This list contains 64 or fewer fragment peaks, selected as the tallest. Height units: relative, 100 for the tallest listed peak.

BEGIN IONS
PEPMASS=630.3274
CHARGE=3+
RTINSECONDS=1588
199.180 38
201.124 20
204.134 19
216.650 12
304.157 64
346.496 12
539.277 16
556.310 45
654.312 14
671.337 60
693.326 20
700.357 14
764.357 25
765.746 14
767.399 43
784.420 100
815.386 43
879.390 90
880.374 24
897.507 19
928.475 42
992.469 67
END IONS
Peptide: DLKAENLLLDAD[Carbamidomethyl]M[Oxidation]NIK
P(correct): 0.30
Runners-up: DLKAENLLLDADM[Oxidation]NIK[Carbamidomethyl] (0.10); none of these (0.60)
The peaks do not settle the modification site.
Annotated peaks, assuming the first:
b7 784.420
y7 879.390
y8 992.469
b6 671.337
b7-NH3 767.399
b14++ 815.386
y8-CH4SO 928.475
y6 764.357
y5 693.326
a2 201.124
b8 897.507
b5-H2O 539.277
b6-NH3 654.312

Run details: Sample origin: Homo sapiens. Cleaved with trypsin. Instrument: Q Exactive HF; fragmentation: HCD.